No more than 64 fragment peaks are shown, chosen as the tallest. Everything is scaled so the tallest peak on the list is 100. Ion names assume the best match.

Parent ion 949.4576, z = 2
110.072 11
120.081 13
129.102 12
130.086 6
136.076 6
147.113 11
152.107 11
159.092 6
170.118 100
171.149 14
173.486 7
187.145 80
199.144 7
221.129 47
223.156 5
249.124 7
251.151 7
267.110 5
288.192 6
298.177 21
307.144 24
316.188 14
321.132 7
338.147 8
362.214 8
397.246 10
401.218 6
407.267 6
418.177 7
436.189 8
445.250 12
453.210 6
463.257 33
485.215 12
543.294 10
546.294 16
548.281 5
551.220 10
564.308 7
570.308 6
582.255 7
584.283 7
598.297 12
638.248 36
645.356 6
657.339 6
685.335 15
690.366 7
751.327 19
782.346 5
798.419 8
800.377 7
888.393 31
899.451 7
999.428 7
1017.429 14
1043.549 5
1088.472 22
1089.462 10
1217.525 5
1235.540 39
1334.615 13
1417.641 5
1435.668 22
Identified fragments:
- 147.11: y1+ +K
- 307.14: y2+ +C(cam)
- 436.19: y3+ +E
- 551.22: y4+ +D
- 638.25: y5+ +S
- 751.33: y6+ +I
- 888.39: y7+ +H
- 1017.43: y8+ +E
- 1088.47: y9+ +A
- 1235.54: y10+ +F
- 1334.62: y11+ +V
- 1435.67: y12+ +T
- 249.12: b2+ +TF
- 463.26: b3+ +K(hib)
- 564.31: b4+ +T
- 129.10: y1-H2O+
- 130.09: y1-NH3+
- 418.18: y3-H2O+
- 999.43: y8-H2O+
- 1217.53: y10-H2O+
- 1417.64: y12-H2O+
- 445.25: b3-H2O+
- 546.29: b4-H2O+
- 645.36: b5-H2O+
- 221.13: a2+
- 223.16: HI-CO internal
- 251.15: HI internal
- 267.11: EH internal
- 288.19: K(hib)T-CO internal
- 298.18: K(hib)T-H2O internal
- 316.19: K(hib)T internal
- 338.15: AEH internal
- 453.21: HISD internal
- 485.22: FAEH internal
- 110.07: immonium H
- 120.08: immonium F
ID: TFK(hib)TVFAEHISDEC(cam)K, 0.90
Calculated monoisotopic mass: 1896.8928 Da | Mass error: +4.2 ppm | Backbone bonds with an ion: 13 of 14 | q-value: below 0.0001 | Source protein: Large ribosomal subunit protein uL3 (Rpl3, P27659) | Order taken from the database: T1-F2

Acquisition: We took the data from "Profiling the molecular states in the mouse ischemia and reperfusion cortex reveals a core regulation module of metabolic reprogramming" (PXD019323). The sample comes from Mus musculus. Peptides were generated by digestion with trypsin. The fragmentation method was HCD, and the measurements were made on Q Exactive Plus.